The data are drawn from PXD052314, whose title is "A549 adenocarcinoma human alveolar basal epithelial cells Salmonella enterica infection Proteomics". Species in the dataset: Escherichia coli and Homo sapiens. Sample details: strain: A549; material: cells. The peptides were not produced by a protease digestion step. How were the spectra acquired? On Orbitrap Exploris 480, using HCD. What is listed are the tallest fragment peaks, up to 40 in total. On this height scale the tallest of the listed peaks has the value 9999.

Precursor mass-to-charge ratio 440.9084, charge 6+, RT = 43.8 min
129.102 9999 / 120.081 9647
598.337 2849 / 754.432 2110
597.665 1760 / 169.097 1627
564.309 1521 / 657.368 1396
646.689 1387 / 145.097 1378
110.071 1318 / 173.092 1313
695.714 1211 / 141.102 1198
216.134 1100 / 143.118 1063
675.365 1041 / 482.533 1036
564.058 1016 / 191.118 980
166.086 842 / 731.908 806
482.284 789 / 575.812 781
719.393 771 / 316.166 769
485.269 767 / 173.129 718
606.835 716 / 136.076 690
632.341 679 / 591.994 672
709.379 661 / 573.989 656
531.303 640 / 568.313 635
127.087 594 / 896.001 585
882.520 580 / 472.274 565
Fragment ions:
598.337 y5
754.432 y7 +GV
882.520 y8 +K
606.835 y11++ +QAM
675.365 y12++ +H
731.908 y13++ +L
573.989 y15+++ +EK
896.001 y16++ +A
597.665 y16+++
646.689 y17+++ +F
695.714 y18+++ +F
719.393 y19+++ +A
173.092 b2 +AT
485.269 b5 +SKP
129.102 y1-H2O
145.097 a2
141.102 internal PA-CO
169.097 internal PA
216.134 internal SK
316.166 internal PAF
110.071 imm(H)
120.081 imm(F)
Peptide matches:
1) ATSKPAFFAEKLHQAMKGVGTRHK	99%
Error: -1.9 ppm | Backbone bonds with an ion: 12 of 23 | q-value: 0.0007 | Protein: Annexin A1 (ANXA1, P04083) | Protein positions: 271-294 | Order not fixed by the main ion series: A1-T2, S3-P5, E10-K11, Q14-M16, G18-V19, G20-K24